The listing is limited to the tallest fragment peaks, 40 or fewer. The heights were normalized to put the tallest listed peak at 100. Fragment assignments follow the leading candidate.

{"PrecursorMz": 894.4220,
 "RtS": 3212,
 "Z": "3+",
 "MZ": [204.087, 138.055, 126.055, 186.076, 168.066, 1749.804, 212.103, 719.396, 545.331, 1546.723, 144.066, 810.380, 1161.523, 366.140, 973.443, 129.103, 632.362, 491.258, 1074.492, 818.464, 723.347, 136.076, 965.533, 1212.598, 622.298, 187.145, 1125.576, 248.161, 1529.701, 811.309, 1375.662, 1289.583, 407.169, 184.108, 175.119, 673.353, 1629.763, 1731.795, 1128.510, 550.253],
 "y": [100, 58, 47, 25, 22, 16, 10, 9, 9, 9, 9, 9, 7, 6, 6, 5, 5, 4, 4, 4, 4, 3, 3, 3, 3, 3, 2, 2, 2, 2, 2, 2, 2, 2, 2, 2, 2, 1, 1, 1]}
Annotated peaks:
136.076	Y immonium
175.119	y1
187.145	a2
491.258	y5
622.298	y6
723.347	y7
810.380	y8
973.443	y9
1074.492	y10
1128.510	y22++
1161.523	y11
1289.583	y12
Shortlist:
#1 TLPNPPPEEASTGTQSTYSTMGTASR | 90%
PTMs: none; Precursor error: +5.8 ppm; Intensity explained: 12%; Cleavages seen: 10 of 25; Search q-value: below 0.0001; Source protein: Protein piccolo (Pclo, Q9QYX7); Species: Mus musculus; Measured neutral mass: 2680.244 Da; Residues the ladder does not order: T1-N4, P5-T14, G22-S25

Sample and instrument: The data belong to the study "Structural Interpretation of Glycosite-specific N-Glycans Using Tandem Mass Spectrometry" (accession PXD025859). Recorded for this sample: organism: Mus musculus; material: brain; treatment: untreated; extract: MAX glycopeptide enrichment. Digested with trypsin. The instrument in this experiment was Orbitrap Fusion Lumos; ions were fragmented by HCD.